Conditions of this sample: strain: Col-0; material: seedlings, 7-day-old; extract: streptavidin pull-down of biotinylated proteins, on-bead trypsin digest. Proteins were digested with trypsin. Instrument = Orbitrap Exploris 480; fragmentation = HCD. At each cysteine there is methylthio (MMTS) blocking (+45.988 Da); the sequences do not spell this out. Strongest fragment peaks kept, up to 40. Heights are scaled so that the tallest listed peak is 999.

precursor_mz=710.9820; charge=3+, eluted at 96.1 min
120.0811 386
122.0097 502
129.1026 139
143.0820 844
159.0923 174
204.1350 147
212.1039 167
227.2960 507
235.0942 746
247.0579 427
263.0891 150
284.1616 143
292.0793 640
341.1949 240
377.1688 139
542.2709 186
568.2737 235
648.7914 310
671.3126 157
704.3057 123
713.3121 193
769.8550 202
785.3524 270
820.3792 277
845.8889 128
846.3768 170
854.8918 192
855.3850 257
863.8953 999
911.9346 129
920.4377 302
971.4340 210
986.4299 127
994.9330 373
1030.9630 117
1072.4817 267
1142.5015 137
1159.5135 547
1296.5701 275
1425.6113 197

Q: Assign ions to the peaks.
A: y2 +GK at 204.1350 | y3 +H at 341.1949 | y5 +SN at 542.2709 | y6 +E at 671.3126 | y7 +N at 785.3524 | y8 +W at 971.4340 | y9 +T at 1072.4817 | y10 +S at 1159.5135 | y11 +H at 1296.5701 | y11^2 at 648.7914 | y12 +E at 1425.6113 | y12^2 at 713.3121 | y13^2 +I at 769.8550 | y14^2 +T at 820.3792 | y15^2 +S at 863.8953 | y16^2 +I at 920.4377 | y17^2 +C at 994.9330 | b2 +AA at 143.0820 | b3 +C at 292.0793 | y1-H2O at 129.1026 | y12-H2O^2 at 704.3057 | y15-H2O^2 at 854.8918 | y15-NH3^2 at 855.3850 | y17-NH3^2 at 986.4299 | b11-H2O at 1142.5015 | int. CI-CO at 235.0942 | int. CI at 263.0891 | imm(W) at 159.0923

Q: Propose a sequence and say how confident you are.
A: AACISTIEHSTWNESNHGK
Est. probability: 99%

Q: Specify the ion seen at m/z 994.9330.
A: The annotation at m/z 994.9330 is y17^2, which stands for the last 17 residues (CISTIEHSTWNESNHGK), charge 2+.

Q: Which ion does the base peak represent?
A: At m/z 863.8953: y15^2, corresponding to the last 15 residues (STIEHSTWNESNHGK), charge 2+.

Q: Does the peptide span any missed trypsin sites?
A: No missed cleavages.

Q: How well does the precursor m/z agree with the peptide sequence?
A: The error is -0.8 ppm relative to the theoretical m/z of 710.9826.